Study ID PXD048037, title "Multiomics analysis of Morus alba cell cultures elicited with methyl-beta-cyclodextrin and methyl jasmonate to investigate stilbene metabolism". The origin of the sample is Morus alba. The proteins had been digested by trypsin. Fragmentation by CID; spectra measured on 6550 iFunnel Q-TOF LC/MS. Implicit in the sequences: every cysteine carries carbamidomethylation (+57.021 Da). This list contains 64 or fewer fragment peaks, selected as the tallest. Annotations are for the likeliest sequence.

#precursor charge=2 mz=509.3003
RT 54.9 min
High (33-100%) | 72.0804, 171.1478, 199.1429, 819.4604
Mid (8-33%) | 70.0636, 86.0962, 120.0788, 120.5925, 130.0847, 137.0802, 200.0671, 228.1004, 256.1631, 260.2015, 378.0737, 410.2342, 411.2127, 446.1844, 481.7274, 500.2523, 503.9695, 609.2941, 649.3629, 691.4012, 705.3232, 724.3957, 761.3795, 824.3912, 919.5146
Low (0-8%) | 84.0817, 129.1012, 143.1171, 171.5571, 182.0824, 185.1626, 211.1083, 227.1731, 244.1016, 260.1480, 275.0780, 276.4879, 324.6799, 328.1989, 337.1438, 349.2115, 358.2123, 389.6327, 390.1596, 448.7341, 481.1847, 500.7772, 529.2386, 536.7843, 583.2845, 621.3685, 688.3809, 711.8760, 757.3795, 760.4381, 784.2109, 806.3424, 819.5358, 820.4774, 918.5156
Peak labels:
mz,ion
70.0636,immonium P
72.0804,immonium V
84.0817,immonium K-NH3
86.0962,immonium L/I
129.1012,y1-H2O
130.0847,y1-NH3
171.1478,a2
199.1429,b2
256.1631,b3
260.2015,y2
410.2342,y7(2+)
649.3629,y5
819.4604,y7
918.5156,y8
Candidates:
1. VVGIYPEIK (confidence 0.95)
PTMs: none
Theoretical neutral mass: 1016.5906 Da
Precursor mass error: -4.5 ppm
Intensity explained: 49%
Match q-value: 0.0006
Order not fixed by the main ion series: Y5-E7, I8-K9